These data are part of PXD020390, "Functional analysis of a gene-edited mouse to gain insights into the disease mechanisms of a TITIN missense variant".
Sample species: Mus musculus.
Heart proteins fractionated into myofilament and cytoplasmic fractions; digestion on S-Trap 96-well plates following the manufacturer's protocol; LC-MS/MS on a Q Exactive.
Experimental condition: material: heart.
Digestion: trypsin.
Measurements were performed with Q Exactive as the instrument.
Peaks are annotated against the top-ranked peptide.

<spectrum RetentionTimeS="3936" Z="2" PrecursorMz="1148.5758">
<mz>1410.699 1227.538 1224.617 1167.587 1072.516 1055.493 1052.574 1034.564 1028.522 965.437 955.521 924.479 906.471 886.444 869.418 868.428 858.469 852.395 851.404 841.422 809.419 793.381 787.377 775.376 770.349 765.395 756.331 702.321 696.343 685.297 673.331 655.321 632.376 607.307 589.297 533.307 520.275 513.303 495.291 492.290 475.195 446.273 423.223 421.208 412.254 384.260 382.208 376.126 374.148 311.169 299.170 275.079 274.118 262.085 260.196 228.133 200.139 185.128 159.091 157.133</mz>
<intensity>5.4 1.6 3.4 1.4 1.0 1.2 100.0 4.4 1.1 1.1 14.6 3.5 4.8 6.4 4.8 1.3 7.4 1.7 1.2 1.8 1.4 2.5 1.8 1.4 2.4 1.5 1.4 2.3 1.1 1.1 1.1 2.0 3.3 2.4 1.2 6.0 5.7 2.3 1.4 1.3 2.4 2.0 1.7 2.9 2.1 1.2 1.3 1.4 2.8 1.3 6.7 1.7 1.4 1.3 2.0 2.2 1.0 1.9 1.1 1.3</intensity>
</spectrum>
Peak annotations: y(2) +LK (260.20), y(3) +W (446.27), y(4) +S (533.31), y(5) +V (632.38), y(7) +PE (858.47), y(8) +P (955.52), y(9) +P (1052.57), y(11) +GD (1224.62), y(12) +W (1410.70), b(2) +AL (185.13), b(3) +N (299.17), b(4) +L (412.25), b(5) +T (513.30), b(6) +C[Carbamidomethyl] (673.33), b(7) +N (787.38), b(8) +V (886.44), b(9) +W (1072.52), y(9)-H2O (1034.56), b(5)-H2O (495.29), b(6)-H2O (655.32), b(7)-NH3 (770.35), b(8)-H2O (868.43), b(8)-NH3 (869.42), b(9)-NH3 (1055.49), b(11)-NH3 (1227.54), a(2) (157.13), a(4) (384.26), int(LN-CO) (200.14), int(LN) (228.13), int(TC[Carbamidomethyl]) (262.09), int(SW) (274.12), int(C[Carbamidomethyl]N) (275.08), int(C[Carbamidomethyl]NV) (374.15), int(TC[Carbamidomethyl]N) (376.13), int(PPPE) (421.21), int(PPEV) (423.22), int(TC[Carbamidomethyl]NV) (475.20), int(PPPEV) (520.28), int(PPPEVS) (607.31), imm(W) (159.09)
Matches:
- ALNLTC[Carbamidomethyl]NVWGDPPPEVSWLK | 99%
Modifications: carbamidomethylation on C6 | Elemental formula: C105H158N26O30S | Intensity explained: 86% | Species: Mus musculus | Measured neutral mass: 2295.137 Da